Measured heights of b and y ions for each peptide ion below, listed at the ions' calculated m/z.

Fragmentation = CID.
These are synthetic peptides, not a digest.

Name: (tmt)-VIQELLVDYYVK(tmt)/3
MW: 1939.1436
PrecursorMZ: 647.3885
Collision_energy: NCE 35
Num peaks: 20
376.276 999 y1+
401.239 20 y4++
442.323 20 b2+
458.753 10 y5++
475.344 569 y2+
508.287 20 y6++
564.829 50 y7++
570.381 170 b3+
621.371 20 y8++
638.407 719 y3+
685.892 10 y9++
699.424 20 b4+
801.471 40 y4+
806.463 10 y11++
812.508 80 b5+
916.498 160 y5+
925.592 70 b6+
1015.566 20 y6+
1024.660 30 b7+
1139.687 80 b8+

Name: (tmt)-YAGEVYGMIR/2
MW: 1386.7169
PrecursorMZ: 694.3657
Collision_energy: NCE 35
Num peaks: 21
288.203 50 y2+
320.168 10 y5++
393.234 569 b1+
419.243 40 y3+
434.223 20 y7++
462.734 10 y8++
464.271 270 b2+
476.265 150 y4+
498.253 20 y9++
521.292 170 b3+
639.328 220 y5+
650.335 809 b4+
738.397 689 y6+
749.403 579 b5+
867.439 130 y7+
912.466 340 b6+
924.461 619 y8+
969.488 649 b7+
995.498 999 y9+
1100.528 609 b8+
1213.612 350 b9+

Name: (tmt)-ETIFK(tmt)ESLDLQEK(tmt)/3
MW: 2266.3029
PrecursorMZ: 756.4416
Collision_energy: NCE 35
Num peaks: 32
359.213 140 b1+
373.734 80 y4++
376.276 380 y1+
460.260 150 b2+
487.790 40 y6++
505.318 310 y2+
539.339 270 b5++
573.345 170 b3+
603.860 639 b6++
633.377 440 y3+
647.376 539 b7++
703.918 629 b8++
720.413 290 b4+
746.461 999 y4+
761.432 569 b9++
774.456 110 y9++
817.974 440 b10++
847.990 300 y10++
861.488 390 y5+
882.003 290 b11++
904.532 140 y11++
946.524 519 b12++
955.056 599 y12++
974.572 110 y6+
1061.604 250 y7+
1077.671 20 b5+
1190.647 90 y8+
1206.714 30 b6+
1293.745 30 b7+
1521.856 70 b9+
1634.941 20 b10+
1762.999 20 b11+

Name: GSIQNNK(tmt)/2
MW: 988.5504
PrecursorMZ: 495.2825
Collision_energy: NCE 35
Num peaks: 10
258.145 100 b3+
366.714 669 y4++
376.276 569 y1+
386.203 230 b4+
423.256 729 y5++
466.772 100 y6++
490.319 330 y2+
604.362 999 y3+
614.289 150 b6+
732.420 250 y4+

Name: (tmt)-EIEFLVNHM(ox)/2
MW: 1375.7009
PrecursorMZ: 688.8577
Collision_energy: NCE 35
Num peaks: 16
303.112 150 y2+
359.213 50 b1+
417.155 150 y3+
472.297 50 b2+
516.224 60 y4+
601.339 170 b3+
606.335 999 b8++
629.308 40 y5+
748.408 210 b4+
776.376 70 y6+
861.492 509 b5+
905.419 20 y7+
960.560 759 b6+
1018.503 30 y8+
1074.603 769 b7+
1211.662 60 b8+

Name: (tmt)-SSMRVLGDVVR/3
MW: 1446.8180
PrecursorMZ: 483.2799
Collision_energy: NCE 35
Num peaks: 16
175.119 90 y1+
346.192 110 b4++
373.256 290 y3+
395.726 10 b5++
404.234 30 b2+
452.268 10 b6++
457.283 10 y8++
488.283 10 y4+
535.275 50 b3+
538.292 999 b8++
545.304 140 y5+
566.319 10 y10++
587.826 200 b9++
637.360 310 b10++
658.388 80 y6+
757.457 70 y7+

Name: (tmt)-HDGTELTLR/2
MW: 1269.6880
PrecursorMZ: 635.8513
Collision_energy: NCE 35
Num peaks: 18
288.203 189 y2+
367.229 133 b1+
385.188 100 b5++
389.251 78 y3+
441.730 78 b6++
482.256 766 b2+
492.253 78 b7++
502.335 455 y4+
539.278 67 b3+
548.795 200 b8++
640.325 22 b4+
732.425 67 y6+
769.368 333 b5+
789.446 999 y7+
882.452 111 b6+
904.473 322 y8+
983.500 78 b7+
1096.584 111 b8+

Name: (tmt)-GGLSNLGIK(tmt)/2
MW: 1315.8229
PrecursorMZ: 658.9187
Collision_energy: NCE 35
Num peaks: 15
287.192 110 b1+
344.213 240 b2+
376.276 999 y1+
430.774 30 y6++
457.297 380 b3+
489.360 270 y2+
544.329 330 b4+
546.381 879 y3+
771.456 519 b6+
773.508 290 y5+
828.478 619 b7+
860.540 579 y6+
941.562 689 b8+
973.624 110 y7+
1030.646 150 y8+

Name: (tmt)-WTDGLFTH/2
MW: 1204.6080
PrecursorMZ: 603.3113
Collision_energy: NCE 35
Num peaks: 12
257.124 290 y2+
287.653 20 y5++
404.193 160 y3+
416.250 60 b1+
517.297 70 b2+
574.298 589 y5+
632.324 889 b3+
689.346 120 b4+
790.373 40 y7+
802.430 549 b5+
949.498 819 b6+
1050.546 999 b7+

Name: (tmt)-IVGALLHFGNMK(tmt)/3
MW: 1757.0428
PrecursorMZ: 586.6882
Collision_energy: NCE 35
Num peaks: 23
343.254 30 b1+
376.276 170 y1+
413.228 20 y5++
442.323 20 b2+
467.308 999 b7++
481.758 220 y6++
499.344 20 b3+
507.316 120 y2+
538.300 40 y7++
540.842 190 b8++
569.353 140 b9++
570.381 130 b4+
621.359 160 y3+
626.374 190 b10++
658.871 20 y10++
678.381 849 y4+
683.465 410 b5+
691.894 130 b11++
708.405 30 y11++
796.549 959 b6+
825.449 709 y5+
933.608 40 b7+
962.508 60 y6+

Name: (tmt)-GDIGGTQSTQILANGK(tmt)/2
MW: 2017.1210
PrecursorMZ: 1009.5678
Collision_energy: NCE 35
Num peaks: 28
376.276 60 y1+
402.219 337 b2+
433.297 999 y2+
515.303 108 b3+
547.340 132 y3+
572.324 96 b4+
618.377 180 y4+
629.346 84 b5+
730.393 96 b6+
731.461 241 y5+
844.545 169 y6+
858.452 205 b7+
945.484 180 b8+
972.604 60 y7+
1046.532 84 b9+
1073.652 72 y8+
1160.684 108 y9+
1174.590 337 b10+
1287.674 421 b11+
1288.742 144 y10+
1389.790 36 y11+
1400.758 373 b12+
1446.811 36 y12+
1471.795 349 b13+
1503.833 96 y13+
1585.838 144 b14+
1616.917 84 y14+
1642.860 24 b15+

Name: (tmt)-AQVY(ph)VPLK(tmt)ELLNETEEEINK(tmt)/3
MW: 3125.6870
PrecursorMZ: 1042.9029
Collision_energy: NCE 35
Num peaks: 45
301.207 40 b1+
302.205 10 y3++
376.276 280 y1+
429.266 150 b2+
431.248 20 y5++
490.319 80 y2+
528.334 70 b3+
546.293 60 y7++
603.403 120 y3+
719.417 290 b8++
724.378 40 y10++
732.445 160 y4+
771.364 160 b4+
780.920 90 y11++
783.938 400 b9++
840.481 500 b10++
845.441 80 y12++
861.488 430 y5+
870.432 180 b5+
897.023 470 b11++
954.044 699 b12++
967.485 260 b6+
990.531 749 y6+
1018.565 440 b13++
1024.070 999 y13++
1069.089 70 b14++
1080.569 170 b7+
1091.578 220 y7+
1129.138 290 y15++
1133.610 180 b15++
1178.672 110 y16++
1198.132 220 b16++
1220.621 120 y8+
1262.653 340 b17++
1300.187 90 y17++
1319.195 220 b18++
1334.664 390 y9+
1349.721 130 y18++
1376.217 150 b19++
1413.751 50 y19++
1437.827 150 b8+
1447.748 160 y10+
1560.832 60 y11+
1689.874 110 y12+
1793.038 10 b11+